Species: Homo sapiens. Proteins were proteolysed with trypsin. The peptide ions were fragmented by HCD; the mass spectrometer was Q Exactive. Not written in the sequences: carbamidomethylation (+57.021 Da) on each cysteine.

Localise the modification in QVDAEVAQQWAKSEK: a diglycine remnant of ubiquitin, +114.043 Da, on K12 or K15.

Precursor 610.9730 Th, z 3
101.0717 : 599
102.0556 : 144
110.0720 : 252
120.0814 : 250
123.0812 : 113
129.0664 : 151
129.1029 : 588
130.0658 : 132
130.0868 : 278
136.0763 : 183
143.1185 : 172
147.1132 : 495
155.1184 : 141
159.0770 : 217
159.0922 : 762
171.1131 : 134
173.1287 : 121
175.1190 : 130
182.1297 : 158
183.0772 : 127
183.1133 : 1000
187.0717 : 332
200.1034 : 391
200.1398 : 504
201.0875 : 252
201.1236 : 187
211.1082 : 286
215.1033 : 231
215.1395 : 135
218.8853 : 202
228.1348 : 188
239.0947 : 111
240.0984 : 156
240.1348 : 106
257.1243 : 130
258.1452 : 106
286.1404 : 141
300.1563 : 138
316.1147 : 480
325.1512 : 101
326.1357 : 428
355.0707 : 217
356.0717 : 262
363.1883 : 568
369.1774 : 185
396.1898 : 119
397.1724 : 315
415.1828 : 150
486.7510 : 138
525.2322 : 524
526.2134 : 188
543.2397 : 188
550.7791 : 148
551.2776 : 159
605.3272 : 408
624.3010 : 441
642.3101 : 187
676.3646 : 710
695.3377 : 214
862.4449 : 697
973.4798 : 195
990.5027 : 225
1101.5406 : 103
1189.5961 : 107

The site is K12, and the peptide is written QVDAEVAQQWAK(gg)SEK. On the basis of y1 at 147.1132 and y3 at 363.1883, the site that fits is K12, not K15.

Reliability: confident
Assignments:
y1: 147.1132
y3: 363.1883
y4: 605.3272
y5: 676.3646
y6: 862.4449
y7: 990.5027
y9: 1189.5961
b2: 228.1348
b5: 543.2397
b6: 642.3101
y1-H2O: 129.1029
y1-NH3: 130.0868
y2-H2O: 258.1452
y7-NH3: 973.4798
y7-H2O 2+: 486.7510
y8-NH3: 1101.5406
y8-H2O 2+: 550.7791
b2-NH3: 211.1082
b3-H2O: 325.1512
b3-NH3: 326.1357
b4-H2O: 396.1898
b4-NH3: 397.1724
b5-H2O: 525.2322
b5-NH3: 526.2134
b6-H2O: 624.3010
b7-H2O: 695.3377
a1: 101.0717
a2: 200.1398
internal VA-CO: 143.1185
internal DA-CO: 159.0770
internal VA: 171.1131
internal AE-H2O: 183.0772
internal DA: 187.0717
internal AQ: 200.1034
internal AE: 201.0875
internal VD: 215.1033
internal QQ: 257.1243
internal VDA: 286.1404
internal AEV: 300.1563
internal DAE: 316.1147
internal VDAE: 415.1828
E immonium: 102.0556
W immonium: 159.0922
y8-H2O 2+ M+1: 551.2776